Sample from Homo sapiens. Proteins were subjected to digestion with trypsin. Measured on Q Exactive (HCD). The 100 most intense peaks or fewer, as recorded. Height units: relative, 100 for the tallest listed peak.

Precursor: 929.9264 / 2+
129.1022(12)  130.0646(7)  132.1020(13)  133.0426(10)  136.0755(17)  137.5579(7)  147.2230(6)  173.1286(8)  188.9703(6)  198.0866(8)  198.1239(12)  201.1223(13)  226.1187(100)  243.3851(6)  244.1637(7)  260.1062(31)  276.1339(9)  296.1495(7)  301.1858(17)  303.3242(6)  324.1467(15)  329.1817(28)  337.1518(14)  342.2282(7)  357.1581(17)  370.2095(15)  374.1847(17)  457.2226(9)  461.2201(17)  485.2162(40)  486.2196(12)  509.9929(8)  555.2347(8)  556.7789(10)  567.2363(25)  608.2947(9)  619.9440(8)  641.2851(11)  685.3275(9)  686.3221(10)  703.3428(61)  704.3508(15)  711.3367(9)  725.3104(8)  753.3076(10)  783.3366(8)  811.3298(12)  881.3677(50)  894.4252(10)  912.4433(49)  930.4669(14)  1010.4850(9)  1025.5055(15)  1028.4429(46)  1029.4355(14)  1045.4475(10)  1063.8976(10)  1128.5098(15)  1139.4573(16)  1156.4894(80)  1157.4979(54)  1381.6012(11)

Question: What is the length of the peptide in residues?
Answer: Number of residues: 15.

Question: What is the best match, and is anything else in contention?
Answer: HWNEWGAFQPQMQSL (confidence 99%)

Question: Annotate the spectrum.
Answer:
y1 +L: 132.1020
y6: 703.3428
b2 +HW: 324.1467
b4 +NE: 567.2363
b5 +W: 753.3076
b7 +GA: 881.3677
b8 +F: 1028.4429
b9 +Q: 1156.4894
b11 +PQ: 1381.6012
y2-H2O: 201.1223
y3-H2O: 329.1817
y6-H2O: 685.3275
y6-NH3: 686.3221
b9-NH3: 1139.4573
a2: 296.1495
a5: 725.3104
internal GAF: 276.1339
internal PQM: 357.1581
internal QPQM: 485.2162
internal QPQM iso1: 486.2196
y6 iso1: 704.3508
b9 iso1: 1157.4979

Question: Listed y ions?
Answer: y1 and y6.

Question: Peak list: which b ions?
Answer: b2, b4, b5, b7, b8, b9 and b11.

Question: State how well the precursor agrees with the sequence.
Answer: Since the calculated m/z is 929.9201, the error works out to +6.8 ppm.

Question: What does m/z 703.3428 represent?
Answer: m/z 703.3428 is identified as y6, representing the last 6 residues (PQMQSL), charge 1+.